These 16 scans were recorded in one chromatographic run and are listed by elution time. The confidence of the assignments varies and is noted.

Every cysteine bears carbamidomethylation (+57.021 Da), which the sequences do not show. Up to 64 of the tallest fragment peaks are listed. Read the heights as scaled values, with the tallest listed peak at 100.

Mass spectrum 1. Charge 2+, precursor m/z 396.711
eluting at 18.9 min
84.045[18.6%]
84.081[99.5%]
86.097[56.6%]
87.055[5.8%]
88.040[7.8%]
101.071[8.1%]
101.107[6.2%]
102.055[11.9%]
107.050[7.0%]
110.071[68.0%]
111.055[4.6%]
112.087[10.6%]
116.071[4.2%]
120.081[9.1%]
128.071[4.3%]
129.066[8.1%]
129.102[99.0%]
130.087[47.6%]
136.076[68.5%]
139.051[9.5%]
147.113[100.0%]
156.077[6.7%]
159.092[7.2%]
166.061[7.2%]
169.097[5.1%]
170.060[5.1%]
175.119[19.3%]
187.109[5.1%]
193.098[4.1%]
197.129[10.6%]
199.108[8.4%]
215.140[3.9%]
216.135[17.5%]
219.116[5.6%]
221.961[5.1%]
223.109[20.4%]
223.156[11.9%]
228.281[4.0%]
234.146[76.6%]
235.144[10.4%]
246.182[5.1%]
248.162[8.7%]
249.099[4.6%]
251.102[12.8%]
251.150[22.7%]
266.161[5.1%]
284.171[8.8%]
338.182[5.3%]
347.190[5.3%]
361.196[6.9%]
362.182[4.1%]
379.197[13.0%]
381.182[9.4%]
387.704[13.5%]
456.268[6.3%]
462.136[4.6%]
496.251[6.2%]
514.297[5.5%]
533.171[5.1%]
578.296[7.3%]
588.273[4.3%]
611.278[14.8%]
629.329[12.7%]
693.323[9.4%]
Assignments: no ion series assigned
Proposed peptides: unknown

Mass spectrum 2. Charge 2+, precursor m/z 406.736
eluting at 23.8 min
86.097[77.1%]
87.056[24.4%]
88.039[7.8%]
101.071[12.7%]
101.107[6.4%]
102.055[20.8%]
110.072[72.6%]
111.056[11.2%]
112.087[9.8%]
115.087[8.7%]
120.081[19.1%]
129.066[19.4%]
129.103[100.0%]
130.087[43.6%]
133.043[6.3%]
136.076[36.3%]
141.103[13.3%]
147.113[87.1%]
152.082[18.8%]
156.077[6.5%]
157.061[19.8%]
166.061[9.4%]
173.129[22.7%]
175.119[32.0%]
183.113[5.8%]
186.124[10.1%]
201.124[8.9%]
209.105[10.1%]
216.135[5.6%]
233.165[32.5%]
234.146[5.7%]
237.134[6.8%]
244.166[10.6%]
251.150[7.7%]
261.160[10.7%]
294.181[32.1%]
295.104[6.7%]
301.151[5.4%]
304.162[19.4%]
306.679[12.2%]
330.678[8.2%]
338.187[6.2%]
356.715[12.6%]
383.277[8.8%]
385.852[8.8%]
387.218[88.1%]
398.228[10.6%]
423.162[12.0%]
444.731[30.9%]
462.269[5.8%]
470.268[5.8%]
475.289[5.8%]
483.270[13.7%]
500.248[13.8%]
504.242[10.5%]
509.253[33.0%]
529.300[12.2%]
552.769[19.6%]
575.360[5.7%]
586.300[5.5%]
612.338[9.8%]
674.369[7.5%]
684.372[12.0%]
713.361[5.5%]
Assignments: no ion series assigned
Proposed peptides: none found

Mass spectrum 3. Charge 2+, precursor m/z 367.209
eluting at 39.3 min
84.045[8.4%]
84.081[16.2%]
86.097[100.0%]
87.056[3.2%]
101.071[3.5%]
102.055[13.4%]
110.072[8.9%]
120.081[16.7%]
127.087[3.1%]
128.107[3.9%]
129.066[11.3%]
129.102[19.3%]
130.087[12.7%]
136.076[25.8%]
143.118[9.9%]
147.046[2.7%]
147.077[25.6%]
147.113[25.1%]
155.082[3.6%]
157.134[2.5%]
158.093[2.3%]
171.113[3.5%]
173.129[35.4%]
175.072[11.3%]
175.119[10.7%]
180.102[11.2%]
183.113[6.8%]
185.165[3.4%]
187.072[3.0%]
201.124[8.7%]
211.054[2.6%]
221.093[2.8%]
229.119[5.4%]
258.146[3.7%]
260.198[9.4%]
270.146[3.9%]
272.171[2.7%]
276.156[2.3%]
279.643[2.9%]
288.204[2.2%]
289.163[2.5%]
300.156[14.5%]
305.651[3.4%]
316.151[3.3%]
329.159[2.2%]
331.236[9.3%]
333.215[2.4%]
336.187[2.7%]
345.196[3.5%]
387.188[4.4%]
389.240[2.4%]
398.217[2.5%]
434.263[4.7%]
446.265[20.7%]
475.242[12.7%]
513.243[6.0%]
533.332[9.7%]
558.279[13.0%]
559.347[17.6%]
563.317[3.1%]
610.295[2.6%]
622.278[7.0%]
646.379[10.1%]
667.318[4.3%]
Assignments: y1 +K at 147.113, y2 +L at 260.198, y3 +A at 331.236, y4 +D at 446.265, y5 +I at 559.347, y6 +S at 646.379, b2 +SS at 175.072, y1-H2O at 129.102, y1-NH3 at 130.087, b3-H2O at 270.146, a2 at 147.077, int(SI-CO) at 173.129, int(SI-H2O) at 183.113, int(DA) at 187.072, int(SI) at 201.124, int(ID) at 229.119, int(IDA) at 300.156, int(SID) at 316.151, int(SIDA) at 387.188, immonium K-NH3 at 84.081, immonium L/I at 86.097
Proposed peptides: {"SSIDALK": "95%"}
Chemical formula: C31H56N8O12
Calculated monoisotopic mass: 732.4018 Da
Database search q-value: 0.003

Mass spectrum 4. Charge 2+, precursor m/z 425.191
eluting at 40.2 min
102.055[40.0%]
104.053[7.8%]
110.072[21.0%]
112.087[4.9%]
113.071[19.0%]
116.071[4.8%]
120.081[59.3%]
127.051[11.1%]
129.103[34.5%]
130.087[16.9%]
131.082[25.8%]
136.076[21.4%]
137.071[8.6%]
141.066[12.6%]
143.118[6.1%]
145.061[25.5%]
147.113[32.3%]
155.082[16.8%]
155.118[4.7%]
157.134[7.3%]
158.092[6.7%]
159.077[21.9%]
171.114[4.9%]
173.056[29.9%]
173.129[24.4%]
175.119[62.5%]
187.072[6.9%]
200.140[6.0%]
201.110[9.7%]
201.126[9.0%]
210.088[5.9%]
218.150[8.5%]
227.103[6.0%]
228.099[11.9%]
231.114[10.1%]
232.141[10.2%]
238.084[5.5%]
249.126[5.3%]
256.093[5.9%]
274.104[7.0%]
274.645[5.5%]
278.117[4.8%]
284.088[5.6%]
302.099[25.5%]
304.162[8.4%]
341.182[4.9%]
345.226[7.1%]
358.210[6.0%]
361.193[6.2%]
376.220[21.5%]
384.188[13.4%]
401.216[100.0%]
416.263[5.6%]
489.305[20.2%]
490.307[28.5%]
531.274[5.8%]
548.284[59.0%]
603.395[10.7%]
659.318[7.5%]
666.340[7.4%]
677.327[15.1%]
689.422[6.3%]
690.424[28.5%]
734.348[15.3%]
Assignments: y1 +R at 175.119, y2 +E at 304.162, y3 +P at 401.216, y4 +F at 548.284, y4²⁺ at 274.645, b2 +EG at 187.072, b3 +D at 302.099, y1-NH3 at 158.092, y3-NH3 at 384.188, b3-H2O at 284.088, a1 at 102.055, a2 at 159.077, a3 at 274.104, immonium R-NH3 at 112.087, immonium F at 120.081
Proposed peptides: {"EGDFPER": "70%"}

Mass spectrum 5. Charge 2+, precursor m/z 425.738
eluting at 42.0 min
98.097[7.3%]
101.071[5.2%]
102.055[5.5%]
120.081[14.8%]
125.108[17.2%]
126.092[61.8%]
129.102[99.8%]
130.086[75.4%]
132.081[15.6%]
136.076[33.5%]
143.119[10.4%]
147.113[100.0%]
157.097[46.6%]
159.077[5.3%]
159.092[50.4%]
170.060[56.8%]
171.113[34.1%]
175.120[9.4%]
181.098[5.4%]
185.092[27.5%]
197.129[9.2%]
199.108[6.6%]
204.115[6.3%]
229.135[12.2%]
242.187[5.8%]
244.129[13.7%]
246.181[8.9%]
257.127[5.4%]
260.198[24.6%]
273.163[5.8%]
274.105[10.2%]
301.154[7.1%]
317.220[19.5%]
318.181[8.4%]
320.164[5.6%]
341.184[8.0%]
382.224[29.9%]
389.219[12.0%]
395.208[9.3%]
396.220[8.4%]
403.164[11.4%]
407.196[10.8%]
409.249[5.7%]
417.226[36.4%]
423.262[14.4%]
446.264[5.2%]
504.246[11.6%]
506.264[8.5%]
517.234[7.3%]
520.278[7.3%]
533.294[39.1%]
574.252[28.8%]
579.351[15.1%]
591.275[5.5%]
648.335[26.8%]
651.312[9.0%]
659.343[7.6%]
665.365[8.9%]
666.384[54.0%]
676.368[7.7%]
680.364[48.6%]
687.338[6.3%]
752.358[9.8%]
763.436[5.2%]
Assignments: y1 +K at 147.113, y2 +L at 260.198, y3 +Y at 423.262, y5 +GV at 579.351, y6 +S at 666.384, y7 +P at 763.436, y7²⁺ at 382.224, b2 +SP at 185.092, b6 at 591.275, y1-H2O at 129.102, y1-NH3 at 130.086, y2-H2O at 242.187, a2 at 157.097, a3 at 244.129, precursor-NH3²⁺ at 417.226, int(GVY) at 320.164, int(PSGV) at 341.184, int(SGVY) at 407.196, int(PSGVY) at 504.246, immonium Y at 136.076
Proposed peptides: {"SPSGVYLK": "90%"}
Chemical formula: C39H63N9O12
Calculated monoisotopic mass: 849.4596 Da
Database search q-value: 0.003

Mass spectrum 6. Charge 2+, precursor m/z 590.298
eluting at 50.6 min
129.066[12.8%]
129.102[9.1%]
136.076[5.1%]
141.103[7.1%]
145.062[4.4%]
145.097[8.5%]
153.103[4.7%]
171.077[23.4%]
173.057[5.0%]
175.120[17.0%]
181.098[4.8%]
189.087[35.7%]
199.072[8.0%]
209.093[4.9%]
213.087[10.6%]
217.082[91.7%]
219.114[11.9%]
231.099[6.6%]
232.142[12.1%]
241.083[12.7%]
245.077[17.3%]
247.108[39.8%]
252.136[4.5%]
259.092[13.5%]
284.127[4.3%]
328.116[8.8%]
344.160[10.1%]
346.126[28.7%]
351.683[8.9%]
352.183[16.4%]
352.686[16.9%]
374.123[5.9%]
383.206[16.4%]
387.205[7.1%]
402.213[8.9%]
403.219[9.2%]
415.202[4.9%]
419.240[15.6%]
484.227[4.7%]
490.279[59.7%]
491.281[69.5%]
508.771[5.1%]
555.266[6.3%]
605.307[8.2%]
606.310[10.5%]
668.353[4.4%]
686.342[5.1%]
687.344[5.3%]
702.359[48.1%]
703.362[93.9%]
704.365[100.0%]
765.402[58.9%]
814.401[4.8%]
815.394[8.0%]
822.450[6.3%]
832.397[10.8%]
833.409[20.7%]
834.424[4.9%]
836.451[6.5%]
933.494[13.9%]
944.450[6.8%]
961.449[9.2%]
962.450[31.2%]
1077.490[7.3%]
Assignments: no ion series assigned
Proposed peptides: no peptide assigned
Part of the spectrum fits: TDEEPDAPFR, charge 2, m/z 588.76; its peaks: y1 at 175.120, b2 at 217.082, b3 at 346.126, y3 at 419.240, y4 at 490.279, y5 at 605.307, y6 at 702.359

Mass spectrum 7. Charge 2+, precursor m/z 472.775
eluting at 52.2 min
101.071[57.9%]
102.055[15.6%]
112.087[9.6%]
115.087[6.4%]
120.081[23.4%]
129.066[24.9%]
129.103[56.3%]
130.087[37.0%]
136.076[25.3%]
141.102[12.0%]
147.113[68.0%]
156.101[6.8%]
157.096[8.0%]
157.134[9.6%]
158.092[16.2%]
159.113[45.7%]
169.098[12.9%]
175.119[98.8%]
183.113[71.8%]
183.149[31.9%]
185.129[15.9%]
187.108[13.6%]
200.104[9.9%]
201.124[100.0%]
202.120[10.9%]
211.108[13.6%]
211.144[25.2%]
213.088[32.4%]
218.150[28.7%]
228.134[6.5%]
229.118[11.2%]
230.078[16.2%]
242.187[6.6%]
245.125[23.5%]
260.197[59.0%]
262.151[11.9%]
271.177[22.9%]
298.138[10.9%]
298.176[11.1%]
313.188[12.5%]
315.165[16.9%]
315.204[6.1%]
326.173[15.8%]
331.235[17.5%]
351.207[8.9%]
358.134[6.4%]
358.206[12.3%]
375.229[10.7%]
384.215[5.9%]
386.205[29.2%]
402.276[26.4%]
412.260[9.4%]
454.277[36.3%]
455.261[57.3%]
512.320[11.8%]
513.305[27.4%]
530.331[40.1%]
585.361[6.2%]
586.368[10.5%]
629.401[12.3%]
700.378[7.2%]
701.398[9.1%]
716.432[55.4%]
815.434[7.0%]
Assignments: y1 +K at 147.113, y2 +A at 218.150, y3 +L at 331.235, y4 +A at 402.276, y5 +Q at 530.331, y6 +V at 629.401, y6²⁺ at 315.204, y7 +S at 716.432, b2 +EV at 229.118, y1-H2O at 129.103, y1-NH3 at 130.087, y5-NH3 at 513.305, b2-H2O at 211.108, b3-H2O at 298.138, a1 at 102.055, a2 at 201.124, int(QAL) at 313.188, int(SVQ) at 315.165, int(SVQA) at 386.205, immonium Q at 101.071
Proposed peptides: {"EVSVQALAK": "99%"}
Chemical formula: C41H73N11O14
Calculated monoisotopic mass: 943.5338 Da
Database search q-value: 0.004

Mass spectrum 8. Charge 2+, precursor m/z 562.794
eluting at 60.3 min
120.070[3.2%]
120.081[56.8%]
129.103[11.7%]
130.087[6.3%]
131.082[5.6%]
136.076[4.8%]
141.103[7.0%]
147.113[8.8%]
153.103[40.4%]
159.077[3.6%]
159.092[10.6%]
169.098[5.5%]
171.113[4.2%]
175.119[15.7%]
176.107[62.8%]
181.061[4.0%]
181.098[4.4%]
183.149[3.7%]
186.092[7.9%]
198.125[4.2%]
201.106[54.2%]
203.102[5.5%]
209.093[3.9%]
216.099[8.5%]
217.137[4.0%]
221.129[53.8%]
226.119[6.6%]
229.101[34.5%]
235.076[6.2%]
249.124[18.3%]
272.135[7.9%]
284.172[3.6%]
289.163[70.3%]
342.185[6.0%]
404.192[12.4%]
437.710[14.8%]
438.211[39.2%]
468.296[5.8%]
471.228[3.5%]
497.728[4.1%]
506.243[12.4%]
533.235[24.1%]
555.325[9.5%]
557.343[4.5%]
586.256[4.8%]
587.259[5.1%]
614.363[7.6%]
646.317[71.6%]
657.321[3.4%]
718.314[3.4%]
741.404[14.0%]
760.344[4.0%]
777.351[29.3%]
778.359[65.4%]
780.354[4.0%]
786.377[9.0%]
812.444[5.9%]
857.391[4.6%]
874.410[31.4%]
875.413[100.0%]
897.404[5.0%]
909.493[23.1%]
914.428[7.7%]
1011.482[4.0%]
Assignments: y1 +R at 175.119, y4 +PPV at 468.296, y5 +S at 555.325, y6 +W at 741.404, y7 +A at 812.444, y8 +P at 909.493, b2 +SQ at 216.099, immonium W at 159.092
Proposed peptides: {"SQPAWSPPVR": "80%"}

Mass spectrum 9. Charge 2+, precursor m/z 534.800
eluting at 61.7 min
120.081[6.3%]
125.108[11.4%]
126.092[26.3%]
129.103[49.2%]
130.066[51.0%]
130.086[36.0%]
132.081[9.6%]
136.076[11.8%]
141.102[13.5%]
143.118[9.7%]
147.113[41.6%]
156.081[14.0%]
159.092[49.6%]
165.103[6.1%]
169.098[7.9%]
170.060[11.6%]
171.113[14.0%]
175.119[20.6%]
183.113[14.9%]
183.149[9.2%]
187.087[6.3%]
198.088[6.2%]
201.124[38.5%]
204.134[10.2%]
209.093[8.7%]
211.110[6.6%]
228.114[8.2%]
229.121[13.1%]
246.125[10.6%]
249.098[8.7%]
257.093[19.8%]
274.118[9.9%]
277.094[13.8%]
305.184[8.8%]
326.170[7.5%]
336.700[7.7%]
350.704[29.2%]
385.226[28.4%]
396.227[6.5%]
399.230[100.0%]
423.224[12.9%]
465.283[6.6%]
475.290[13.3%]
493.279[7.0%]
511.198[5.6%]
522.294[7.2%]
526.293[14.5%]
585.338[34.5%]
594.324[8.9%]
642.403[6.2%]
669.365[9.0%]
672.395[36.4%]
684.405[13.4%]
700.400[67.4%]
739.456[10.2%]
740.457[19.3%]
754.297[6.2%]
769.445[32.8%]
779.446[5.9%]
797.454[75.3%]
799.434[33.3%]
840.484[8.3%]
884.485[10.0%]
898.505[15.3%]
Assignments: y1 +K at 147.113, y6 at 672.395, y6²⁺ at 336.700, y7 +P at 769.445, y7²⁺ at 385.226, y8 +A at 840.484, b2 +EV at 229.121, y1-H2O at 129.103, y1-NH3 at 130.086, b2-H2O at 211.110, a2 at 201.124, precursor-NH3²⁺ at 526.293, int(PID) at 326.170, int(PPID) at 423.224, int(PPIDV) at 522.294
Proposed peptides: {"EVAPPIDVTK": "70%"}

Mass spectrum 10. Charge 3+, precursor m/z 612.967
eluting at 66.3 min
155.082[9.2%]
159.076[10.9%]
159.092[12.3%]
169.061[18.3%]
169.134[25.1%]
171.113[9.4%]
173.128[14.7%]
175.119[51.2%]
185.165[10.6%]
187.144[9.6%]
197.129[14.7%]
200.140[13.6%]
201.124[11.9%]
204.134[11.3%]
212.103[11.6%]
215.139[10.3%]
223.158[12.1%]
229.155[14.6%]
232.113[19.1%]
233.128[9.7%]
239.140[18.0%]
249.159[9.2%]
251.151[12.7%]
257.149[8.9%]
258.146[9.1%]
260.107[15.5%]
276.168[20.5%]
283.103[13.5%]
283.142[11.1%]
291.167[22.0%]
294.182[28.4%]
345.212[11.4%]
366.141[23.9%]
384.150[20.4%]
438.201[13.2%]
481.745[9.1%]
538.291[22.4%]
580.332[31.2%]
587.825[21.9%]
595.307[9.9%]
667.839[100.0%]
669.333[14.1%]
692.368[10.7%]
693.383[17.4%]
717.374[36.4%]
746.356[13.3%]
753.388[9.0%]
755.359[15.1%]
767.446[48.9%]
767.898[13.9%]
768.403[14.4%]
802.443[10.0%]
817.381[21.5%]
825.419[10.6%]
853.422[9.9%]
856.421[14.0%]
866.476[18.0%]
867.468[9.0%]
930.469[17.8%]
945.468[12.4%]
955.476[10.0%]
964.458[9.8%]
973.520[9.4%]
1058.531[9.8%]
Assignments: no ion series assigned
Proposed peptides: none found

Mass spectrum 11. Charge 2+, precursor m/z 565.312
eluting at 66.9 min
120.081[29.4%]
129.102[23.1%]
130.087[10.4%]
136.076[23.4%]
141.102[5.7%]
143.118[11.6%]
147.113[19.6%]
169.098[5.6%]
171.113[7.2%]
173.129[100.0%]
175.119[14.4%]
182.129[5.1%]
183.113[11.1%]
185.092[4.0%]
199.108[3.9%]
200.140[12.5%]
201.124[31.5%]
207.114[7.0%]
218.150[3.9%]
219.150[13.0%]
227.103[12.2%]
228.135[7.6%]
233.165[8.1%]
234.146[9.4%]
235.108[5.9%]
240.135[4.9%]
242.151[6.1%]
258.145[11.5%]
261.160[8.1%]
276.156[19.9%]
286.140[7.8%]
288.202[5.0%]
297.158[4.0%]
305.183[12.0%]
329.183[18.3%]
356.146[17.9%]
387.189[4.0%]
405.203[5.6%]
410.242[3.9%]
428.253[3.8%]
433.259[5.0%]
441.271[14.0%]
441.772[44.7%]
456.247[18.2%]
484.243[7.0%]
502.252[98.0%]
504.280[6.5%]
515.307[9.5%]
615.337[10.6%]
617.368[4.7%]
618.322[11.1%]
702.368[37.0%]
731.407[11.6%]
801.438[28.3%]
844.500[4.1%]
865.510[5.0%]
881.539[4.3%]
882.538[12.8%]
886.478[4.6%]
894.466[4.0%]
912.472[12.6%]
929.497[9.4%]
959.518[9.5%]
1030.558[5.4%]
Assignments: y1 +R at 175.119, y4 +VTE at 504.280, y5 +I at 617.368, y6 +N at 731.407, y7 +L at 844.500, y8 +D at 959.518, y9 +A at 1030.558, b2 +VA at 171.113, b3 +D at 286.140, a2 at 143.118, a3 at 258.145
Proposed peptides: {"VADLNIVTER": "90%"}
Chemical formula: C48H84N14O17
Calculated monoisotopic mass: 1128.6139 Da
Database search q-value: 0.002

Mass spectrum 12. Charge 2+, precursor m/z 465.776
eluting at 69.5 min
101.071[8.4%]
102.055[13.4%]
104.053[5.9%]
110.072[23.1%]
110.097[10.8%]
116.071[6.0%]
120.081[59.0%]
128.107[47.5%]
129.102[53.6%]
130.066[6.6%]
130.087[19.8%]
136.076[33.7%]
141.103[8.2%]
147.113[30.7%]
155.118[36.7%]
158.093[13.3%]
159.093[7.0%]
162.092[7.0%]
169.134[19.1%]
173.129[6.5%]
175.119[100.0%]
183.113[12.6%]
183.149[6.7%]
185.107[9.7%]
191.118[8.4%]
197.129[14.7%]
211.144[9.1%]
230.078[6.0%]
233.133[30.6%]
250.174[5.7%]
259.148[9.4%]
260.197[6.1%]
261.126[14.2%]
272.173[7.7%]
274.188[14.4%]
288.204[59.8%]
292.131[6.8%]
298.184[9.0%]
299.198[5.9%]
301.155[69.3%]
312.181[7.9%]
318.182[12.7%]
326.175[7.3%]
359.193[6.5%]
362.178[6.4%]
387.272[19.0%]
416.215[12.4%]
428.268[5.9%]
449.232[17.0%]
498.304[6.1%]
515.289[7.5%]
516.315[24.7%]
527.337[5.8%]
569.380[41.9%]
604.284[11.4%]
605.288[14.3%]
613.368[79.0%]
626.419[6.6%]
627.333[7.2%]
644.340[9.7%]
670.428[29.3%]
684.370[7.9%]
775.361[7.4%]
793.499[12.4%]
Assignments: y1 +R at 175.119, y2 +L at 288.204, y5 +PAL at 569.380, y6 +T at 670.428, b2 +M[Oxidation]I at 261.126, b3 +T at 362.178, y1-NH3 at 158.093, b2-CH4SO at 197.129, a2 at 233.133, immonium M at 104.053
Proposed peptides: {"M[Oxidation]ITPALLR": "50%"}

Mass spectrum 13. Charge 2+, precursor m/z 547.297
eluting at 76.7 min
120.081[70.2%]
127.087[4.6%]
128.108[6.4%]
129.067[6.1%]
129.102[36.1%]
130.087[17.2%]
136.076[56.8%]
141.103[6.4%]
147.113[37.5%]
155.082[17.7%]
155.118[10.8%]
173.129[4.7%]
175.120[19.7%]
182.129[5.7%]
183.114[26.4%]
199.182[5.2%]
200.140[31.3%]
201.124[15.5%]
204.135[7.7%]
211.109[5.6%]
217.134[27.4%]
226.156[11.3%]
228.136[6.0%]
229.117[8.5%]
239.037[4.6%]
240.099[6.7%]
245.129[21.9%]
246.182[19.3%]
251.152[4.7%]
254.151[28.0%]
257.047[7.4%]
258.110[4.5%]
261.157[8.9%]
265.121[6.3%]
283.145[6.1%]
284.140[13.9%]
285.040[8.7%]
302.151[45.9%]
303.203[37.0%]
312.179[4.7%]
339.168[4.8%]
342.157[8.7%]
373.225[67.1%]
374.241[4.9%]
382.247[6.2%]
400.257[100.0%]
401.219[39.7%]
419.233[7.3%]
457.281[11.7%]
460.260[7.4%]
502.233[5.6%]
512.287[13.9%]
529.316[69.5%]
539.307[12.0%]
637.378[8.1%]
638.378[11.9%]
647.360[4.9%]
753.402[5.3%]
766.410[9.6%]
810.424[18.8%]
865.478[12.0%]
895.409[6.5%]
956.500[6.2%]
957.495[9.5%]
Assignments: y1 +R at 175.120, y5 at 637.378, y6 +E at 766.410, y7 +V at 865.478, b2 +EV at 229.117, b2-H2O at 211.109, a2 at 201.124, immonium F at 120.081
Proposed peptides: {"EVVETFLTR": "50%"}

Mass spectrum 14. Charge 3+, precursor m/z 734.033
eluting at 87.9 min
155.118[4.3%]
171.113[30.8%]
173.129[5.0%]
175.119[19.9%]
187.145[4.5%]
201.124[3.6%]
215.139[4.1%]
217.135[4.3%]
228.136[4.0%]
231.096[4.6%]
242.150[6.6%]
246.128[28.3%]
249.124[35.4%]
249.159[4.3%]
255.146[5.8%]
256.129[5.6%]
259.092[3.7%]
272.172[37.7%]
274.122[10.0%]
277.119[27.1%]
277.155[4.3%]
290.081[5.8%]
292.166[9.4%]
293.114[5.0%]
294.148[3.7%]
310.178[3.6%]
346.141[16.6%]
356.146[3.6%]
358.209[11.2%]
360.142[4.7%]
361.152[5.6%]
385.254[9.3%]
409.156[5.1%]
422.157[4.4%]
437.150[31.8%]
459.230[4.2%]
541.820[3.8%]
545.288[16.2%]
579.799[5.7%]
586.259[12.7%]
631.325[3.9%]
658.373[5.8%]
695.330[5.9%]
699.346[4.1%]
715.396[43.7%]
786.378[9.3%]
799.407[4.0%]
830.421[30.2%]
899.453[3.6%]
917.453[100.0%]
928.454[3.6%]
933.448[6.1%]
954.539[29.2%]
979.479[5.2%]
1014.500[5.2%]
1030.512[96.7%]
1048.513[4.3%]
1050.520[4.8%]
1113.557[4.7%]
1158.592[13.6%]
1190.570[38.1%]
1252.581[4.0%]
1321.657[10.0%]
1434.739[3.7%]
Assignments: no ion series assigned
Proposed peptides: unidentified
Part of the spectrum fits: FECLSDGLCIPR, charge 2, m/z 733.84; its peaks: y1 at 175.119, y2 at 272.172, b2 at 277.119, y3 at 385.254, b3 at 437.150, y4 at 545.288, y5 at 658.373, y6 at 715.396, y7 at 830.421, y8 at 917.453, y10 at 1190.570

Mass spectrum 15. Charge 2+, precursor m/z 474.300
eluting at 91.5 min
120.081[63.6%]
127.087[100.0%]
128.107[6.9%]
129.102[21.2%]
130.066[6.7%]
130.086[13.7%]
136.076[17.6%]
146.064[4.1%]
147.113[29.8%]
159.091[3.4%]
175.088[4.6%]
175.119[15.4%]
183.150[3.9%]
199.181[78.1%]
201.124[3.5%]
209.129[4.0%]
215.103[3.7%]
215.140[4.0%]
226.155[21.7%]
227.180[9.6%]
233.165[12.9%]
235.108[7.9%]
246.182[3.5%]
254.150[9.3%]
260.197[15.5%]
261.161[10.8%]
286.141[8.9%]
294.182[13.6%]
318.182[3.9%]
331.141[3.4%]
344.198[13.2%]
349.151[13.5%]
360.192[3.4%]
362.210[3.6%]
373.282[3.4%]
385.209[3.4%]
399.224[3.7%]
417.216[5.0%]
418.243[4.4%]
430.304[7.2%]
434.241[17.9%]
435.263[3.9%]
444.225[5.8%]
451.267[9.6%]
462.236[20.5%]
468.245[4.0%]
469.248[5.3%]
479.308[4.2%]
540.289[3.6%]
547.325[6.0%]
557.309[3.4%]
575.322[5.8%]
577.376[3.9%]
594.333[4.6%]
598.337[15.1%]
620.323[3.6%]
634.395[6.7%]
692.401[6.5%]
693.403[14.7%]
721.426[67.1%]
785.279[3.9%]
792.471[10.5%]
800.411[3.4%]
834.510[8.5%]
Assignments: y1 +K at 147.113, y2 +I at 260.197, y3 +L at 373.282, y4 +G at 430.304, y5 +F at 577.376, y6 +G at 634.395, y7 +S at 721.426, y8 +I at 834.510, b6 at 575.322, y1-H2O at 129.102, y1-NH3 at 130.086, b6-H2O at 557.309, a2 at 199.181, a6 at 547.325, int(FGL) at 318.182, int(SGFG) at 349.151, immonium F at 120.081
Proposed peptides: {"LISGFGLIK": "99%"}
Chemical formula: C46H78N10O11
Calculated monoisotopic mass: 946.5852 Da
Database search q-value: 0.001

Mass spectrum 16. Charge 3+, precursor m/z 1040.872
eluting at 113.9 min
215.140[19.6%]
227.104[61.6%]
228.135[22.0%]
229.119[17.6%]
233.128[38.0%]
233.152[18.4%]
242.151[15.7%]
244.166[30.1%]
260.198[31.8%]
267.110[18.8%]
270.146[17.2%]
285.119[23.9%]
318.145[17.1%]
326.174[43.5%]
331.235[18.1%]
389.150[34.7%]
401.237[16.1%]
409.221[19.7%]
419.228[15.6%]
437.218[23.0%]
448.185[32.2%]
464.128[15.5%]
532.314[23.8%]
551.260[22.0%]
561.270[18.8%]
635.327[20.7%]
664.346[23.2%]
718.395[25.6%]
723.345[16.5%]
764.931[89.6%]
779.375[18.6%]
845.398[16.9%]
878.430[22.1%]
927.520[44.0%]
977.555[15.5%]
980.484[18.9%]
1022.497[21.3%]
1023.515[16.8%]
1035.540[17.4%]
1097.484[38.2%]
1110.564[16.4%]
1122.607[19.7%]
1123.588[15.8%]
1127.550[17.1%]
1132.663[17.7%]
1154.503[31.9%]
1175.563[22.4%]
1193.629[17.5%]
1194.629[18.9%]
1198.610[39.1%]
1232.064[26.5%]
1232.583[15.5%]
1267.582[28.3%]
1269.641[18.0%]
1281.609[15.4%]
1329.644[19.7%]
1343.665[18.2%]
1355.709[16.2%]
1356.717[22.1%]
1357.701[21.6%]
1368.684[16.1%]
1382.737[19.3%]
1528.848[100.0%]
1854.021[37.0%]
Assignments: y2 +LK at 260.198, y3 +A at 331.235, y10 at 1132.663, y14 at 1528.848, y14²⁺ at 764.931, y17 +PEV at 1854.021, y17²⁺ at 927.520, b6 at 635.327, b10 at 1154.503, b11 +I at 1267.582, int(GPY) at 318.145, int(DIP) at 326.174, int(CLD) at 389.150
Proposed peptides: {"LGPYGFMCLDIPEVPGNQGFKDQLLALK": "90%"}
Chemical formula: C143H222N34O40S2
Calculated monoisotopic mass: 3119.5824 Da
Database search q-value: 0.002

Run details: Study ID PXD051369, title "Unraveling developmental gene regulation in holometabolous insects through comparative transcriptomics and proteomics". This sample is of Bombyx mori origin. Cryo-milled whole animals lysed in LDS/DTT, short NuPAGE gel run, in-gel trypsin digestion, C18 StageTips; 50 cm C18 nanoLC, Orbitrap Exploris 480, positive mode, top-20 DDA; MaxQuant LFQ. Recorded for this sample: material: whole animal; time: pupa, day 3 post-pupation; stage: pupa. The enzyme used for digestion was trypsin. Instrument: Orbitrap Exploris 480; fragmentation: HCD.